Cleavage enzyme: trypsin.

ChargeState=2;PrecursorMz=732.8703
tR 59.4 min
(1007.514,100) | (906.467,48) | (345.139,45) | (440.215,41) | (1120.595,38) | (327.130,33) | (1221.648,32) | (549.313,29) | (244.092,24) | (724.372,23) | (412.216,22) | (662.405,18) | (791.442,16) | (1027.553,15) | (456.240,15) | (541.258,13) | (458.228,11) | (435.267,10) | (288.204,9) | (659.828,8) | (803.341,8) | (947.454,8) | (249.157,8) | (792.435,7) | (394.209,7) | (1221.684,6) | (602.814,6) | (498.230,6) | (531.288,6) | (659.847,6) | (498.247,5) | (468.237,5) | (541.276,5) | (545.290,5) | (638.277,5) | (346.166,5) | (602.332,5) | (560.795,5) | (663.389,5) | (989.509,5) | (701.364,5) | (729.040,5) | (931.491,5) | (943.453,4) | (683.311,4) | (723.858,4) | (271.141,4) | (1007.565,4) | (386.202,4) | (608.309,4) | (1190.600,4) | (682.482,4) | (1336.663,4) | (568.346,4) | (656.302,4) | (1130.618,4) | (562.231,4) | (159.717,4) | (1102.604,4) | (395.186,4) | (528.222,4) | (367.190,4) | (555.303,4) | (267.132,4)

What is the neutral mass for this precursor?
1463.726 Da, calculated as (m/z − 1.00728) × 2.

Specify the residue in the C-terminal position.
Arginine, R.

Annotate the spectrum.
288.20 y2 +LR, 435.27 y3 +F, 549.31 y4 +N, 662.41 y5 +I, 791.44 y6 +E, 906.47 y7 +D, 1007.51 y8 +T, 1120.60 y9 +L, 560.80 y9++, 1221.65 y10 +T, 1336.66 y11 +D, 244.09 b2 +(cam)-AD, 345.14 b3 +T, 458.23 b4 +L, 803.34 b7 +TDE, 989.51 y8-H2O, 1102.60 y9-H2O, 602.33 y10-H2O++, 602.81 y10-NH3++, 659.83 y11-H2O++, 327.13 b3-H2O, 440.22 b4-H2O, 541.26 b5-H2O, 723.86 p-H2O++

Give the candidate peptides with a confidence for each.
{"(cam)-ADTLTDEINFLR": 0.90}

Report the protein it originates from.
Keratin, type II cytoskeletal 6A (KRT6A, P02538), residues 288 to 299; the same sequence is also encoded elsewhere (other genes: 2).

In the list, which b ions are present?
b2, b3, b4 and b7.

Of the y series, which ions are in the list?
y2, y3, y4, y5, y6, y7, y8, y9, y10 and y11.

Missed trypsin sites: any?
The peptide contains none.